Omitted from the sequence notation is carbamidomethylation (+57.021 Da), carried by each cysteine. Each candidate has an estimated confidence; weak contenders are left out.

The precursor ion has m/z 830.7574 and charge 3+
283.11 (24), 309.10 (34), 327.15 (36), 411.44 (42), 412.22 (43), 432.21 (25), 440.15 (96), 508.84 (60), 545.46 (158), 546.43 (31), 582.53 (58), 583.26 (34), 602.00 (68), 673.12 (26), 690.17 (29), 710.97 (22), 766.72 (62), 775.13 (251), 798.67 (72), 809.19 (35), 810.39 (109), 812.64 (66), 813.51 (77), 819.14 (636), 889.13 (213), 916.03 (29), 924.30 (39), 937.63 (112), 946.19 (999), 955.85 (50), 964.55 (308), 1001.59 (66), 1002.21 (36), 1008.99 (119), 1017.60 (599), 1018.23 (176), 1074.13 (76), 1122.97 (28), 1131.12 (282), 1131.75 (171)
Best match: QTNLE(me)NLDQAFSVAERDLGVTR
ID confidence: 0.90
Elemental formula: C105H172N32O38 | Bonds covered: 12 of 21 | Protein match: Plectin (PLEC, Q15149) | Location: 350-371 | Species: Homo sapiens | Precursor neutral mass: 2489.250 Da | Stretches of unproven order: Q1-T2, L7-D8, A10-F11, S12-V13, A14-R16, G19-R22
Fragment ions:
283.11 24 ?
309.10 34 ?
327.15 36 b3-NH3
411.44 42 ?
412.22 43 ?
432.21 25 y4
440.15 96 b4-NH3
508.84 60 y9(2+)
545.46 158 y5
546.43 31 y5 M+1
582.53 58 ?
583.26 34 b5-NH3
602.00 68 y11(2+)
673.12 26 ?
690.17 29 ?
710.97 22 y13(2+)
766.72 62 ?
775.13 251 y14(2+)
798.67 72 ?
809.19 35 ?
810.39 109 b7-NH3
812.64 66 ?
813.51 77 ?
819.14 636 ?
889.13 213 y16(2+)
916.03 29 b16(2+)
924.30 39 ?
937.63 112 ?
946.19 999 y17(2+)
955.85 50 ?
964.55 308 b17-H2O(2+)
1001.59 66 ?
1002.21 36 ?
1008.99 119 y18-NH3(2+) or y18-H2O(2+)
1017.60 599 y18(2+)
1018.23 176 ?
1074.13 76 y19(2+)
1122.97 28 ?
1131.12 282 y20(2+)
1131.75 171 ?

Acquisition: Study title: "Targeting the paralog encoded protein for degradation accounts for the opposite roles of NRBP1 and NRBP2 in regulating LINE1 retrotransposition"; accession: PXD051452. Source organism: Homo sapiens. Conditions of this sample: strain: MCF-7; material: cells; extract: immunoprecipitate, in-gel trypsin digest. Digested with trypsin. Fragment masses are of low resolution, good to about 0.5 m/z.